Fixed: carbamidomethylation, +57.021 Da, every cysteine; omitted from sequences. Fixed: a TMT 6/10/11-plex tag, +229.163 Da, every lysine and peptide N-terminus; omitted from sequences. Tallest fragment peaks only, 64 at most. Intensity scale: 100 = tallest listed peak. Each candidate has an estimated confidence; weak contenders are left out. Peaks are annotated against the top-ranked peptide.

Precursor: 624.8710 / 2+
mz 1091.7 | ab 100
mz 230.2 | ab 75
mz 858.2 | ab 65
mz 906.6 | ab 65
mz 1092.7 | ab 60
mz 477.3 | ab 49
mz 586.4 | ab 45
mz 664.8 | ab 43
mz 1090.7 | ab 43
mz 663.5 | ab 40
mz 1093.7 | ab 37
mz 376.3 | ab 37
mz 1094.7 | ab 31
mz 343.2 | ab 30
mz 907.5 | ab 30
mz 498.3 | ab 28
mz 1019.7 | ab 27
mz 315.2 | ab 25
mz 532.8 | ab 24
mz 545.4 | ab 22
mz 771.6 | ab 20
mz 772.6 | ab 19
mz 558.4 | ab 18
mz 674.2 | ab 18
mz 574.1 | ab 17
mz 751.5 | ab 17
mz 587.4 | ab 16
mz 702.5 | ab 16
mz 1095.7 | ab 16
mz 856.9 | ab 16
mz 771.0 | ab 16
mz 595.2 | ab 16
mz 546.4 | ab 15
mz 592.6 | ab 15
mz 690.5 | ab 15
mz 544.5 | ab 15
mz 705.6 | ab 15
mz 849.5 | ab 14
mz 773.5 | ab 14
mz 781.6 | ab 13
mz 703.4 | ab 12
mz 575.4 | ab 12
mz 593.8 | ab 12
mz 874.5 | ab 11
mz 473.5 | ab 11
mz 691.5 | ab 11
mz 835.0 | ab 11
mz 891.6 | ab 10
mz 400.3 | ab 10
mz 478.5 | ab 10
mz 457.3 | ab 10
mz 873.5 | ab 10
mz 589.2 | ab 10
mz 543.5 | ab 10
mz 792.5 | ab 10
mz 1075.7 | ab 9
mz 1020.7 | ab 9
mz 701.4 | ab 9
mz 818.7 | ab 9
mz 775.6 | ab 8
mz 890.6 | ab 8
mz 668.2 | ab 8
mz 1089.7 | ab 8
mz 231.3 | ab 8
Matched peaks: y6 (906.6), y2 (477.3), b4 (586.4), y3 (663.5), y1 (376.3), b1 (343.2), y6 13C (907.5), a1 (315.2), a4 (558.4), b4 13C (587.4), y5 (849.5), b2 (400.3), y2 13C (478.5), b3 (457.3), b6 (873.5), y4 (792.5)
Proposed sequence: IGGEWTK
Assignment confidence: 0.99
Mods: only the fixed ones
Backbone bonds with an ion: 6 of 6
Protein's organism: Pelagomonas calceolata
Neutral mass: 1247.727 Da

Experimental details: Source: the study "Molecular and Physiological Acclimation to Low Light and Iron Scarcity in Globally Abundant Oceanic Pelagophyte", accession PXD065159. Derived from Pelagomonas calceolata. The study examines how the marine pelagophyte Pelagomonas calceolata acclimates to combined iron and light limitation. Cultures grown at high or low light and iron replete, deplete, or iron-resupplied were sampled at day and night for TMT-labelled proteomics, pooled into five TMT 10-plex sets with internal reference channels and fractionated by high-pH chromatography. Proteolysis: trypsin. The fragmentation method was CID, and the measurements were made on LTQ Orbitrap Velos. Fragment m/z values are accurate only to about 0.5.